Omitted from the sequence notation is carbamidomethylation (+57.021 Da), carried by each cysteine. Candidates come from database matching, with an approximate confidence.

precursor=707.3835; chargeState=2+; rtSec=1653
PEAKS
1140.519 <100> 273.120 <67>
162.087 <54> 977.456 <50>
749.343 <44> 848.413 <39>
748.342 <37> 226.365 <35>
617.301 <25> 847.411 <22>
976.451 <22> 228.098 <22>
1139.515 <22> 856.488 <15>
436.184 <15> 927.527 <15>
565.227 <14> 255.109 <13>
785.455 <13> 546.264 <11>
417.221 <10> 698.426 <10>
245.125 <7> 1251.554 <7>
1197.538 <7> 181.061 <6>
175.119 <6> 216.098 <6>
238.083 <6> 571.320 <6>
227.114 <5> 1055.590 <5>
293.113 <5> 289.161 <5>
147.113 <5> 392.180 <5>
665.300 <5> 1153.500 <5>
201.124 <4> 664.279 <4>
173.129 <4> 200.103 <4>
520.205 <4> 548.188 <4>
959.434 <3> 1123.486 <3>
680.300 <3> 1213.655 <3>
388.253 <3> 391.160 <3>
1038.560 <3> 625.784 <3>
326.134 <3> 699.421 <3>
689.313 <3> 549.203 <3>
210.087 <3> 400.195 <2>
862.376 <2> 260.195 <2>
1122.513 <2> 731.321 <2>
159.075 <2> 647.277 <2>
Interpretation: VTGTQAASPNVGALK 0.90
Modified residues: none; Molecular formula: C60H104N18O21; Calculated monoisotopic mass: 1412.7623 Da; Precursor error: -7.0 ppm; Intensity explained: 10%; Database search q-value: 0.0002; Protein match: Rho GTPase-activating protein SYDE2 (SYDE2, Q5VT97); Organism: Homo sapiens; Measured neutral mass: 1412.752 Da; Order not fixed by the main ion series: V1-T2, G3-T4, P9-V11, G12-A13
Identified fragments: y1 +K (147.113) | y2 +L (260.195) | y4 +GA (388.253) | y7 +PNV (698.426) | y8 +S (785.455) | y9 +A (856.488) | y10 +A (927.527) | y11 +Q (1055.590) | y13 +GT (1213.655) | b2 +VT (201.124) | y11-NH3 (1038.560) | a2 (173.129)

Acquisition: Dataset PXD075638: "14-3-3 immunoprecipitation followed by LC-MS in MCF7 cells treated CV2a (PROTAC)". Source organism: Homo sapiens. The sample: strain: MCF7; material: cells; extract: pan-14-3-3 immunoprecipitation. For digestion, trypsin was used. The instrument in this experiment was Orbitrap Exploris 480; ions were fragmented by HCD.